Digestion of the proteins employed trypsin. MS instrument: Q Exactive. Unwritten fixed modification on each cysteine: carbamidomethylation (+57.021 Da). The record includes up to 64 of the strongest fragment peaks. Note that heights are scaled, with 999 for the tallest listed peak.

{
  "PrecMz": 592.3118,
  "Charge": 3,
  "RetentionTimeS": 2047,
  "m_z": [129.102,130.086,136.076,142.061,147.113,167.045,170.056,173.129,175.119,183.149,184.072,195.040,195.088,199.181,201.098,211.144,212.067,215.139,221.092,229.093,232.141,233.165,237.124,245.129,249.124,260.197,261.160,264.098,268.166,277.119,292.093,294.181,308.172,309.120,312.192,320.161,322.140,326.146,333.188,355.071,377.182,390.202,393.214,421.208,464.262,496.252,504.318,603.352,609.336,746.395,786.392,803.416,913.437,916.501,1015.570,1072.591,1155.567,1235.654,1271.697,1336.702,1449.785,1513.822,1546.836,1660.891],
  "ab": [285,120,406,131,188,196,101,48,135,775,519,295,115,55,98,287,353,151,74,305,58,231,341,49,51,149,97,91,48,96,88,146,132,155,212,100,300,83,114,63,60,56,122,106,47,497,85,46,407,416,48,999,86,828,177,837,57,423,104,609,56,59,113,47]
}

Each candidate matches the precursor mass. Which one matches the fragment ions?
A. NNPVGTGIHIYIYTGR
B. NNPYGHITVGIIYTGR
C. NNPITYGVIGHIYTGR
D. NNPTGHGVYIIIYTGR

Candidate C, NNPITYGVIGHIYTGR. Looking at matched b and y ions, we get 10 for A, 10 for B, 17 for C and 10 for D.

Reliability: 0.99
Identified fragments: 803.416 [y7]; 1072.591 [y10]; 916.501 [y8]; 183.149 [PI-CO internal]; 1336.702 [y12]; 496.252 [y4]; 1235.654 [y11]; 746.395 [y6]; 609.336 [y5]; 136.076 [immonium Y]; 212.067 [b2-NH3]; 229.093 [b2]; 322.140 [TYG internal]; 211.144 [PI internal]; 312.192 [PIT internal]; 1015.570 [y9]; 309.120 [b3-NH3]; 215.139 [IT internal]; 294.181 [PIT-H2O internal]; 175.119 [y1]; 308.172 [IGH internal]; 195.088 [GH internal]; 333.188 [y3]; 1546.836 [y14]; 421.208 [TYGV internal]; 320.161 [YGV internal]; 201.098 [a2]; 326.146 [b3]; 221.092 [YG internal]; 232.141 [y2]; 1449.785 [y13]; 786.392 [y7-NH3]; 1660.891 [y15]